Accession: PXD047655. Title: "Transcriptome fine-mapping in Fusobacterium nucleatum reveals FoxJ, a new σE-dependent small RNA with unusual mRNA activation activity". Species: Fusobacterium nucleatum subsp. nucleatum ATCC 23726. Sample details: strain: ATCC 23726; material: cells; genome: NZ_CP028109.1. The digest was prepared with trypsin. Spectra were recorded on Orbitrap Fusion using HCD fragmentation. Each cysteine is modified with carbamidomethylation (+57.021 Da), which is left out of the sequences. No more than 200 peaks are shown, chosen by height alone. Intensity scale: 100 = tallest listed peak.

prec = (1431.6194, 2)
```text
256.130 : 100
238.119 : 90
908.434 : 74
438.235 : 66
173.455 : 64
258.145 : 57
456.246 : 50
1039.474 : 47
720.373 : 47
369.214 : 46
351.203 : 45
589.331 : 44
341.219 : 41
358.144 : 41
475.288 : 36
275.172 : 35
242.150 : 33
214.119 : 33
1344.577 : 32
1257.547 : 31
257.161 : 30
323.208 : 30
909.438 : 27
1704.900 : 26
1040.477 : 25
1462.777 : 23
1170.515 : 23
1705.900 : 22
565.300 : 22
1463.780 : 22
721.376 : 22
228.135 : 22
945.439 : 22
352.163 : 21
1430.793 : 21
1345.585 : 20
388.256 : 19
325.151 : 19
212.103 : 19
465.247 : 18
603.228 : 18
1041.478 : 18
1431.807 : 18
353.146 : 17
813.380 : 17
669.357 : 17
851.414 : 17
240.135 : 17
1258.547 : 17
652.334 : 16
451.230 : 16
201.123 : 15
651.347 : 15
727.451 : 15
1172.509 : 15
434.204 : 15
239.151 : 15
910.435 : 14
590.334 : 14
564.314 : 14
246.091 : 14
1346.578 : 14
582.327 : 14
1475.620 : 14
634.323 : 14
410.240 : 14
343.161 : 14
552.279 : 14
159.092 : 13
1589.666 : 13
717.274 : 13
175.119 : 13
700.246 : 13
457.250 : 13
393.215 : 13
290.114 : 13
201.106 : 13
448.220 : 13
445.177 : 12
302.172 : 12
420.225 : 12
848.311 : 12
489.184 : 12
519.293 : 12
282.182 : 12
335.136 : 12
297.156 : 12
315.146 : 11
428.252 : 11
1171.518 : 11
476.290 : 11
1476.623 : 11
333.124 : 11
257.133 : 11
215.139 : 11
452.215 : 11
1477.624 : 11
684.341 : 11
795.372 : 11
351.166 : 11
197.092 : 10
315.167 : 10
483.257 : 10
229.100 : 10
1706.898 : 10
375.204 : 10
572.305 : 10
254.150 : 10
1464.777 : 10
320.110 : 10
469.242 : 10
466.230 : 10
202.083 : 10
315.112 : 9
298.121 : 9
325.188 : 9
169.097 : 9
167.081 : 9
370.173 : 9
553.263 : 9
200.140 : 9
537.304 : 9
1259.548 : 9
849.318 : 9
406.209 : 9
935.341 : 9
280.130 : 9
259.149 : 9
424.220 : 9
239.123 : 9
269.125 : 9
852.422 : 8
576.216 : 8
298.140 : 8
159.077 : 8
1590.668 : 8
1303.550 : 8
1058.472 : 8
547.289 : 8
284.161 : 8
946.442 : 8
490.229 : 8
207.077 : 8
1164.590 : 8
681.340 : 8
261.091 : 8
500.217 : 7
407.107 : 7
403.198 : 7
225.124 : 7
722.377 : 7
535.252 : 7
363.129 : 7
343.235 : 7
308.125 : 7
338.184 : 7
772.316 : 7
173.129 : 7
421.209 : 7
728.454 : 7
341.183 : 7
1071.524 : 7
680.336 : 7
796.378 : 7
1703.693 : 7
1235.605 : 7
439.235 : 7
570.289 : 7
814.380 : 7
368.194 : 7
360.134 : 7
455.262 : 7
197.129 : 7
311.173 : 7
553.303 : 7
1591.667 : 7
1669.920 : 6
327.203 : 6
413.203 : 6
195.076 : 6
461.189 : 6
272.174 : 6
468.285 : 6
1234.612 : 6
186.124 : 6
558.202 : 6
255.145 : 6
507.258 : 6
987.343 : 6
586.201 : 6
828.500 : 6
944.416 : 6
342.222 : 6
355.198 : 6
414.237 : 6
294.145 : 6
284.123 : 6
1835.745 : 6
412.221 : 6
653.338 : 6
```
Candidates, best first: {"VNPGALSPM[Oxidation]EM[Oxidation]NNMSSMMGMMNSIQK": 0.90}
Bond coverage: 17 of 25 | Order not fixed by the main ion series: V1-N2, A5-M11, Q25-K26
Peaks accounted for:
| m/z | ion |
|---|---|
| 275.172 | y2 |
| 388.256 | y3 |
| 475.288 | y4 |
| 589.331 | y5 |
| 720.373 | y6 |
| 851.414 | y7 |
| 908.434 | y8 |
| 1039.474 | y9 |
| 1170.515 | y10 |
| 1257.547 | y11 |
| 1344.577 | y12 |
| 1475.620 | y13 |
| 1589.666 | y14 |
| 1703.693 | y15 |
| 214.119 | b2 |
| 311.173 | b3 |
| 368.194 | b4 |
| 257.161 | y2-18 |
| 258.145 | y2-17 |
| 572.305 | y5-17 |
| 197.092 | b2-17 |
| 294.145 | b3-17 |
| 351.166 | b4-17 |
| 186.124 | a2 |
| 242.150 | internal GAL |
| 269.125 | internal NPG |
| 297.156 | internal NSI-18 |
| 315.112 | internal NMS-18 |
| 315.167 | internal NSI |
| 320.110 | internal MMG |
| 333.124 | internal NMS |
| 360.134 | internal NNM |
| 369.214 | internal ALSP |
| 259.149 | y2-17 isotope |
| 476.290 | y4 isotope |
| 590.334 | y5 isotope |
| 721.376 | y6 isotope |
| 722.377 | y6 2nd isotope |
| 852.422 | y7 isotope |
| 909.438 | y8 isotope |
| 910.435 | y8 2nd isotope |
| 1040.477 | y9 isotope |
| 1041.478 | y9 2nd isotope |
| 1171.518 | y10 isotope |
| 1258.547 | y11 isotope |
| 1259.548 | y11 2nd isotope |
| 1345.585 | y12 isotope |
| 1346.578 | y12 2nd isotope |
| 1476.623 | y13 isotope |
| 1477.624 | y13 2nd isotope |
| 1590.668 | y14 isotope |
| 1591.667 | y14 2nd isotope |